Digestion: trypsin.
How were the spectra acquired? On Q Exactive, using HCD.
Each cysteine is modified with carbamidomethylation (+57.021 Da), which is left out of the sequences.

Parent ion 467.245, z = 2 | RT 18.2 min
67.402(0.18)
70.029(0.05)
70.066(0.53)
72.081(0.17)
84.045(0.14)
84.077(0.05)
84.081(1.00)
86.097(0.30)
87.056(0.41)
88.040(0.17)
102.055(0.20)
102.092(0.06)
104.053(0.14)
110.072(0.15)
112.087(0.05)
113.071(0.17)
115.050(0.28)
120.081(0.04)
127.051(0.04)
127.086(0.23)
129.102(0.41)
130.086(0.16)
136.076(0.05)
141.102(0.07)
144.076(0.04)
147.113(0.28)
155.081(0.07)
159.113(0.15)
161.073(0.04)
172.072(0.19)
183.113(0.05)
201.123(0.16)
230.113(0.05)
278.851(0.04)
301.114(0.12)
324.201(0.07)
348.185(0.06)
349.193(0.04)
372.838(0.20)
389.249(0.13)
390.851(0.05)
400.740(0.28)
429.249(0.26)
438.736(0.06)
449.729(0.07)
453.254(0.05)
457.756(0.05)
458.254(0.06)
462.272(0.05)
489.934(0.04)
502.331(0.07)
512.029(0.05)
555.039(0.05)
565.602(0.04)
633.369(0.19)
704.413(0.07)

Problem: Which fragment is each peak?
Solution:
147.113	y1 +K
389.249	y2 +K[GG]
502.331	y3 +I
633.369	y4 +M
172.072	b2 +NG
301.114	b3 +E
129.102	y1-H2O
130.086	y1-NH3
87.056	a1
144.076	a2
84.045	imm E-H2O
84.081	imm K-NH3
86.097	imm L/I
102.055	imm E
104.053	imm M

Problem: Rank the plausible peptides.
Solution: NGEMIK[GG]K [99%]

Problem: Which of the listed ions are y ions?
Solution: y1, y2, y3 and y4.

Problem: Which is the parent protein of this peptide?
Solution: Far upstream element-binding protein 1 (Fubp1, Q91WJ8), residues 290 to 296; the same sequence is also encoded elsewhere (other genes: 1).

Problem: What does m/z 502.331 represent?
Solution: The m/z 502.331 peak is y3, meaning the last 3 residues (IKK), charge 1+.